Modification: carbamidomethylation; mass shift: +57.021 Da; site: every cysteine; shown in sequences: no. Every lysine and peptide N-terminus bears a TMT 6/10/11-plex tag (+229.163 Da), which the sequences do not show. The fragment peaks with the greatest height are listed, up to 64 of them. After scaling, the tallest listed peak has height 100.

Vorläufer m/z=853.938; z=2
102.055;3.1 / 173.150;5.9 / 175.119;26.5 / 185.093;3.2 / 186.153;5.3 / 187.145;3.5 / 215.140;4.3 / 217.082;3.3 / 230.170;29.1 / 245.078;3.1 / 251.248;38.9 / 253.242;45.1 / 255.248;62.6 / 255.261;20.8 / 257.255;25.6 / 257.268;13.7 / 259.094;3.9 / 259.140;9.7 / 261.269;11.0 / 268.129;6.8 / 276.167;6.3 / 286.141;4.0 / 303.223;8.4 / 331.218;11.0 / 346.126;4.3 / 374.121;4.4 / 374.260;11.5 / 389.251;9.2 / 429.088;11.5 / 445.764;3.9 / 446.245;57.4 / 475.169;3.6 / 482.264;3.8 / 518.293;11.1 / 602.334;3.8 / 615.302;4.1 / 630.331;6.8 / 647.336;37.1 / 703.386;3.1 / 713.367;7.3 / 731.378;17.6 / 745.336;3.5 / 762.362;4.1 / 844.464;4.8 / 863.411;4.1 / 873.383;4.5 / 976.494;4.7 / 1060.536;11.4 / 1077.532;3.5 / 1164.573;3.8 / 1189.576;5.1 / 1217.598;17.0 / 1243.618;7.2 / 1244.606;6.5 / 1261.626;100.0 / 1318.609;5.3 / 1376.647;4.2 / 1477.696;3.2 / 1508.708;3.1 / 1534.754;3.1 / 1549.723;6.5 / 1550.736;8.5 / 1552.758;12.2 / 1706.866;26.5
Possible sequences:
* TDPSTLTDEEITR: 99%
PTMs: only the fixed ones
Calculated monoisotopic mass: 1705.8573 Da
Backbone bonds with an ion: 12 of 12
Residues whose order the peaks leave open: none
Identified fragments:
102.055;3.1 imm(E) / 173.150;5.9 ? / 175.119;26.5 y(1) / 185.093;3.2 int(PS) / 186.153;5.3 ? / 187.145;3.5 int(TL-CO) / 215.140;4.3 int(TL) / 217.082;3.3 int(TD) / 230.170;29.1 tag ion / 245.078;3.1 int(DE) / 251.248;38.9 ? / 253.242;45.1 ? / 255.248;62.6 ? / 255.261;20.8 ? / 257.255;25.6 ? / 257.268;13.7 ? / 259.094;3.9 int(EE) / 259.140;9.7 y(2)-NH3 / 261.269;11.0 ? / 268.129;6.8 int(PST-H2O) / 276.167;6.3 y(2) / 286.141;4.0 int(PST) / 303.223;8.4 a(1) / 331.218;11.0 b(1) / 346.126;4.3 int(TDE) / 374.121;4.4 int(DEE) / 374.260;11.5 ? / 389.251;9.2 y(3) / 429.088;11.5 ? / 445.764;3.9 ? / 446.245;57.4 b(2) / 475.169;3.6 int(TDEE) / 482.264;3.8 ? / 518.293;11.1 y(4) / 602.334;3.8 a(4) / 615.302;4.1 int(PSTLTD) / 630.331;6.8 b(4) / 647.336;37.1 y(5) / 703.386;3.1 a(5) / 713.367;7.3 b(5)-H2O / 731.378;17.6 b(5) / 745.336;3.5 y(6)-NH3 / 762.362;4.1 y(6) / 844.464;4.8 b(6) / 863.411;4.1 y(7) / 873.383;4.5 ? / 976.494;4.7 y(8) / 1060.536;11.4 b(8) / 1077.532;3.5 y(9) / 1164.573;3.8 y(10) / 1189.576;5.1 b(9) / 1217.598;17.0 ? / 1243.618;7.2 y(11)-H2O / 1244.606;6.5 y(11)-NH3 / 1261.626;100.0 y(11) / 1318.609;5.3 ? / 1376.647;4.2 y(12) / 1477.696;3.2 ? / 1508.708;3.1 ? / 1534.754;3.1 ? / 1549.723;6.5 ? / 1550.736;8.5 ? / 1552.758;12.2 ? / 1706.866;26.5 parent

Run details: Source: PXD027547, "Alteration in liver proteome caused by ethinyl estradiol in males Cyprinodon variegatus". Sample from Cyprinodon variegatus. Experimental condition: run type: fraction series; material: liver; sex: male; TMT mix: 5 ethinyl estradiol 100 ng/L pools and 5 solvent control (DMSO) pools; time: 7 days exposure. The enzyme used for digestion was trypsin. Acquired on LTQ Orbitrap Elite.